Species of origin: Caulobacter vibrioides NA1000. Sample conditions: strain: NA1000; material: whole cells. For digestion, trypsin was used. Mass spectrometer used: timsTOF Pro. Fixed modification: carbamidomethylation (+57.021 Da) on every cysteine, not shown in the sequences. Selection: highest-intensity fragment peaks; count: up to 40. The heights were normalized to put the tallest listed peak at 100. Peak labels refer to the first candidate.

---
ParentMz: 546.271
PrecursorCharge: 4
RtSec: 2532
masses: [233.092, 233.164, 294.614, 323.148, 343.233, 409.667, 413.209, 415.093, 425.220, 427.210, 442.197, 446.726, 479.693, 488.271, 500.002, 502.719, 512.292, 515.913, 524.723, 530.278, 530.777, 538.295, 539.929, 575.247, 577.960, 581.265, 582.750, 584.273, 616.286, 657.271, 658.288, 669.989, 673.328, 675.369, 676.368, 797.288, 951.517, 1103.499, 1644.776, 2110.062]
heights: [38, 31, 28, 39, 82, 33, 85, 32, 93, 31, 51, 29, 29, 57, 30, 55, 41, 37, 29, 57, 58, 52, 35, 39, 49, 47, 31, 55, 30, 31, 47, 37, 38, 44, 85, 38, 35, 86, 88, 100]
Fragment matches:
ion	m/z
y3	425.220
y4	538.295
y5	675.369
y7	951.517
y16^4	500.002
b4	323.148
b8^2	409.667
b10^2	502.719
b11	1103.499
b12^2	616.286
b15	1644.776
Putative IDs: {"AGGHM(ox)NHPVSVQLYHLFMK": 0.90}
Molecular formula: C98H148N28O25S2
Monoisotopic mass: 2181.0612 Da
Protein match: Alpha/beta hydrolase family protein (CCNA_01943, A0A0H3C8L2)
Species: Caulobacter vibrioides
Precursor neutral mass: 2181.055 Da
Residues whose order the peaks leave open: A1-G3, M5-P8, V9-S10, L13-Y14, F17-K19